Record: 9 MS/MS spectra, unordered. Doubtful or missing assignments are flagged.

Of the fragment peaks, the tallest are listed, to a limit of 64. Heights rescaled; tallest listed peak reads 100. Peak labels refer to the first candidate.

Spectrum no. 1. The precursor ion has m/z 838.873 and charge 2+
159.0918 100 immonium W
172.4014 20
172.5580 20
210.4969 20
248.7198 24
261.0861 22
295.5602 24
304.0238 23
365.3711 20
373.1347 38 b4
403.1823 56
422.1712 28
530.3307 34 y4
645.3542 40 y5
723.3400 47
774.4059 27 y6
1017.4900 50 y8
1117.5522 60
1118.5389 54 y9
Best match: EGADWTDQQ[Deamidated]DLELR [85%] or something unlisted [15%]

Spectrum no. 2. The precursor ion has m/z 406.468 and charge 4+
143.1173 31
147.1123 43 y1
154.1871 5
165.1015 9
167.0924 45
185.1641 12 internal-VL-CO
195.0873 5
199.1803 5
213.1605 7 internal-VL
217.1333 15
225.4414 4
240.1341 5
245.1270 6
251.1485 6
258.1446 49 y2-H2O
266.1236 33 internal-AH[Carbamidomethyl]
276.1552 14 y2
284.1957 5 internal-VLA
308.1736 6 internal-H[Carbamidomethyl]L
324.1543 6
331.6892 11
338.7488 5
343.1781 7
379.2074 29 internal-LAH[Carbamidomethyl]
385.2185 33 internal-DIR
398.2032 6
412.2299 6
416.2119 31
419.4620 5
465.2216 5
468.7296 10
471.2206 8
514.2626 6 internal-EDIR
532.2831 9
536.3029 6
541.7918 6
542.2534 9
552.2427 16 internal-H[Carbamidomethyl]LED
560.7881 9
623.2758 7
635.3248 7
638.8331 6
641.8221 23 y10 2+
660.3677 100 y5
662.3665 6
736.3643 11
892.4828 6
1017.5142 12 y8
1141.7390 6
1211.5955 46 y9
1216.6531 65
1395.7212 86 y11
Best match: AGVLAH[Carbamidomethyl]LEDIRDEK [70%] or something unlisted [30%]

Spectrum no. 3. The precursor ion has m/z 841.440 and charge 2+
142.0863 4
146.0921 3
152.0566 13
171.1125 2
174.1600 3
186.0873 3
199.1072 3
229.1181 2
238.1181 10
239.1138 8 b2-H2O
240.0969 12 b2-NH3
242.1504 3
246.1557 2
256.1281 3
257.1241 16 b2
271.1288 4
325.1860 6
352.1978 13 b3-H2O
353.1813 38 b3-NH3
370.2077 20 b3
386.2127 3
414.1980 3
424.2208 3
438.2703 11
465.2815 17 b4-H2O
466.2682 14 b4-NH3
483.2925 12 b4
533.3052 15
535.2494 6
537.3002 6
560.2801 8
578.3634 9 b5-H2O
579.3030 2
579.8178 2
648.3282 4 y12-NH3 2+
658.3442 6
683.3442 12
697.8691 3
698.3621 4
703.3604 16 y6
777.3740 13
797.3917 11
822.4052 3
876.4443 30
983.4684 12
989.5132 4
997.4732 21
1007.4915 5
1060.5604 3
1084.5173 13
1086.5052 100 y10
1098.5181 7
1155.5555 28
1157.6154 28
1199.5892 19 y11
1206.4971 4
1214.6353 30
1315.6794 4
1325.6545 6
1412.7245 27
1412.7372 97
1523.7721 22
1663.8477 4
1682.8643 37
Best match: QQLIIPGNN[Deamidated]AEEVQK [65%] or QQLIIPGN[Deamidated]NAEEVQK [20%] or something unlisted [15%]
Same sequence; the site is what is uncertain.

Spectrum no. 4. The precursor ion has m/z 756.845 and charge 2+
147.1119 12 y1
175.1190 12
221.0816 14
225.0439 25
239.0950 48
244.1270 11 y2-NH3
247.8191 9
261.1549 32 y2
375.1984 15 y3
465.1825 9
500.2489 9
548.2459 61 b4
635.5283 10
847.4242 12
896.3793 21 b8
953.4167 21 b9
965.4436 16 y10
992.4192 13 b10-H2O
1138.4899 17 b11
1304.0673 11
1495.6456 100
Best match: [Delta:H(2)C(2)]-RSYDGGSFGGQNNK [40%] or something unlisted [60%]

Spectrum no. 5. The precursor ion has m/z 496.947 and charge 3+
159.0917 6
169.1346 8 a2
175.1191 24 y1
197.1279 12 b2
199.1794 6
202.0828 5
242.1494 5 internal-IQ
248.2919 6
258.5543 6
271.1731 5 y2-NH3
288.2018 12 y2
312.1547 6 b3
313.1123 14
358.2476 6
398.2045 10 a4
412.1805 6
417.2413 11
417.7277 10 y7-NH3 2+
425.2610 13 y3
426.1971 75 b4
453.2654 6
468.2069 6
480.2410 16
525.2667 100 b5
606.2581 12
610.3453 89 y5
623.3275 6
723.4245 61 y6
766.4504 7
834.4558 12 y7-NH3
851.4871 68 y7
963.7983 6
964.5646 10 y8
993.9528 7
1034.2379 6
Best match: [Delta:H(2)C(2)]-LGDNVIQINAHLR [90%]

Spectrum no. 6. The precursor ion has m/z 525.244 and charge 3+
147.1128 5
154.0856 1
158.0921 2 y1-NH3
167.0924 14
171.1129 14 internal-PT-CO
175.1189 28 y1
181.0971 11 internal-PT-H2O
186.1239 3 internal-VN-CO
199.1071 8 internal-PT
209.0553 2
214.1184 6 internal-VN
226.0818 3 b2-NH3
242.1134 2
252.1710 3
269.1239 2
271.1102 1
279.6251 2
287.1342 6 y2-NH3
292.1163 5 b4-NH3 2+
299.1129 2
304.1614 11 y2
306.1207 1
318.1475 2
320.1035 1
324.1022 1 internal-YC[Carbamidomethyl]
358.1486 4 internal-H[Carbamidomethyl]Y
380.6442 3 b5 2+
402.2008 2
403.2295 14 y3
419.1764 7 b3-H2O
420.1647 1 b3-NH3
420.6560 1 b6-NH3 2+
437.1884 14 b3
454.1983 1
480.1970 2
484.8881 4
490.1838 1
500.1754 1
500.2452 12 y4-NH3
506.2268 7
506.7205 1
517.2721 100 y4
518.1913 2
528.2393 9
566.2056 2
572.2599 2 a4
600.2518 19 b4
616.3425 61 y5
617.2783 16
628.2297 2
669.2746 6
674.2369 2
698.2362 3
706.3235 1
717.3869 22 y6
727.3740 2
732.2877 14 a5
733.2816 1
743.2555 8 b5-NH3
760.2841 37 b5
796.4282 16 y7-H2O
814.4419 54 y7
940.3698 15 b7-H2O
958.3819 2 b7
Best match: NQH[Carbamidomethyl]YC[Carbamidomethyl]PTVNVER [70%] or something unlisted [30%]

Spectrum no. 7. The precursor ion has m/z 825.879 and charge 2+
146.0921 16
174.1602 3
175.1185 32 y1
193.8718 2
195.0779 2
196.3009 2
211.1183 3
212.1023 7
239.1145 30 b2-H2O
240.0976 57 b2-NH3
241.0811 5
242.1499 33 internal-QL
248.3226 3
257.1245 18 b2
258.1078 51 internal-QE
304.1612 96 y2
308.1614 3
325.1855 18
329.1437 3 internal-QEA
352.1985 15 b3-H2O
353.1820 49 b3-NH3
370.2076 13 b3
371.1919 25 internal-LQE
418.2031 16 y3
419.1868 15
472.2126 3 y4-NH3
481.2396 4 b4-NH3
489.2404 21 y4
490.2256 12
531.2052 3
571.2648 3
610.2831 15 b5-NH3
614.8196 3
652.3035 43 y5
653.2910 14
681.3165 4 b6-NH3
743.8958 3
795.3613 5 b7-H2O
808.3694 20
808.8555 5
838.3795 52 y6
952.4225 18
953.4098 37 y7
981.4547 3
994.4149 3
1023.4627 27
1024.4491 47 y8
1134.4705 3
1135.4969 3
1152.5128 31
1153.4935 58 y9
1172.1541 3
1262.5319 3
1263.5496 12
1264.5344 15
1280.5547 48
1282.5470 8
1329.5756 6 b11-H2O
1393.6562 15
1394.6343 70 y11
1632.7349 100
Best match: QQLQEAN[Deamidated]WYANER [90%]

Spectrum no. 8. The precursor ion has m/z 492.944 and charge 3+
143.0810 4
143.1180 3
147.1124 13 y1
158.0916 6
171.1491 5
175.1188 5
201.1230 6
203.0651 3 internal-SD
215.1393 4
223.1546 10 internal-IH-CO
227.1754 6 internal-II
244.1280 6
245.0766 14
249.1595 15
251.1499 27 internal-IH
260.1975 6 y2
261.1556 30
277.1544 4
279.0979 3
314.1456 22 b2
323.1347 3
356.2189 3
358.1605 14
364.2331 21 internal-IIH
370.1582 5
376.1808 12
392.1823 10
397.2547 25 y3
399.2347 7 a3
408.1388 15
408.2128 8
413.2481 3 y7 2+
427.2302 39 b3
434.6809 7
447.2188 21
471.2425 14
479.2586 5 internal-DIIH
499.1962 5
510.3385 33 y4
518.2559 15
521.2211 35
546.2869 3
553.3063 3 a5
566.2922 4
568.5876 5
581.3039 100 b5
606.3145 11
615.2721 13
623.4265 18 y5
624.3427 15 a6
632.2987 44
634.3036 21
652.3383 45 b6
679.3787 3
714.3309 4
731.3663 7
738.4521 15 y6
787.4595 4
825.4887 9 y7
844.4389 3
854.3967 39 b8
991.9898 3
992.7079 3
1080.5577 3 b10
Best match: [Formyl]-ERLPGASDIIHIK [60%] or something unlisted [40%]

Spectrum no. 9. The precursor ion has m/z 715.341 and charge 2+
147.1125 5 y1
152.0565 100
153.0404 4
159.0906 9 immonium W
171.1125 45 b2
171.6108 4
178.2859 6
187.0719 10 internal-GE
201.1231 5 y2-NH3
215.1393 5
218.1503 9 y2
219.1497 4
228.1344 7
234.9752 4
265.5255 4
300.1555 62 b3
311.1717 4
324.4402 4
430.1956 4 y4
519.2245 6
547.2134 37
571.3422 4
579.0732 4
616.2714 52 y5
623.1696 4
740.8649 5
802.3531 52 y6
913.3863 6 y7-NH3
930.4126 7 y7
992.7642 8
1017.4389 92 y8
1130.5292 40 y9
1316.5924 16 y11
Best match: LGELSQWWN[Ammonia-loss]DAK [70%] or something unlisted [30%]

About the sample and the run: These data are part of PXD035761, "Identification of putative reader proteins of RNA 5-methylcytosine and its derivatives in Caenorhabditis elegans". Sample species: Caenorhabditis elegans. Peptides were produced with trypsin as the protease. These spectra were measured on Q Exactive. Note that fragments of known charge are reported as if singly charged.